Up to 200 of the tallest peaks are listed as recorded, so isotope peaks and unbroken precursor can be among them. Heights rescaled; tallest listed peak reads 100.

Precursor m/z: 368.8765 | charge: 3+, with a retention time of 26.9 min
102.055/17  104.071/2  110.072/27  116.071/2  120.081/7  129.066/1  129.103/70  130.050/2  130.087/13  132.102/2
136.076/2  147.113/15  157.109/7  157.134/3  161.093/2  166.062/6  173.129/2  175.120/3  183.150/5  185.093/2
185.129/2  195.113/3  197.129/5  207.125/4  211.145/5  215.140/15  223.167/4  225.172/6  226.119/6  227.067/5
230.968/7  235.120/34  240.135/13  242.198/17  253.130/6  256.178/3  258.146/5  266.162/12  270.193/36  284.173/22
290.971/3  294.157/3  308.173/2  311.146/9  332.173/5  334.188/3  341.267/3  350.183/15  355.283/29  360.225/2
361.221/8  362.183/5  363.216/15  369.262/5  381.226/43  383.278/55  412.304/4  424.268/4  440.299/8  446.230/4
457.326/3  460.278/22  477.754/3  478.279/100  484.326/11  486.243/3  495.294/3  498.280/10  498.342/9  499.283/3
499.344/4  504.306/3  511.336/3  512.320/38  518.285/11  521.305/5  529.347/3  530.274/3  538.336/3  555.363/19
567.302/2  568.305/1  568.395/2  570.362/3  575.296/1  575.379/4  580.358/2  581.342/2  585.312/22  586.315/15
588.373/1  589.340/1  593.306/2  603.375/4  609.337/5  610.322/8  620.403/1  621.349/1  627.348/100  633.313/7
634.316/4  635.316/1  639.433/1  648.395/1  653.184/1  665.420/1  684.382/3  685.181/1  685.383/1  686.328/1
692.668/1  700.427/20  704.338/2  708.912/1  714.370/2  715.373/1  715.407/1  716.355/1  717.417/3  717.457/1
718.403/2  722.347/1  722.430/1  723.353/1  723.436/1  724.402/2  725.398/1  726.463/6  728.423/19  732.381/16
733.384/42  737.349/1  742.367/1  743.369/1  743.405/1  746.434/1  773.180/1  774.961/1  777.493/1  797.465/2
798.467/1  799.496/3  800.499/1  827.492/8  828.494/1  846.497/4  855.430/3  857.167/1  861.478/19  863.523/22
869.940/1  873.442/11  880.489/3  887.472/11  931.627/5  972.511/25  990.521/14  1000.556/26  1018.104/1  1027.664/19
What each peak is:
102.055  immonium E
110.072  immonium H
129.103  y1-H2O
130.087  y1-NH3
147.113  y1
242.198  a2
266.162  y2-H2O
270.193  b2
284.173  y2
332.173  internal-PPH
355.283  a3
363.216  y3-H2O
381.226  y3
383.278  b3
478.279  y4
484.326  a4
495.294  b4-NH3
512.320  b4
575.296  y5-H2O
593.306  y5
609.337  b5-H2O
610.322  b5-NH3
627.348  b5
704.338  y6-H2O
722.347  y6
723.353  y6 M+1
724.402  b6
725.398  b6 M+1
Candidate: RIIEDPPHK, probability 0.99
PTMs: none | Formula: C49H81N15O14 | Matched intensity: 47% | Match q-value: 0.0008 | Source protein: Transcription elongation regulator 1-like protein (TCERG1L, Q5VWI1) | Taxon: Homo sapiens | Observed mass: 1103.608 Da

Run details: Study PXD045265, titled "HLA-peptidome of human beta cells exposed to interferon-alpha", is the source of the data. Species sampled: Homo sapiens. The sample: strain: ECN90 beta-cell line; material: pancreatic beta cells; treatment: interferon-alpha; fraction: even HPLC fractions pool. The experiment did not involve protease digestion of the sample. Instrument = Q Exactive HF.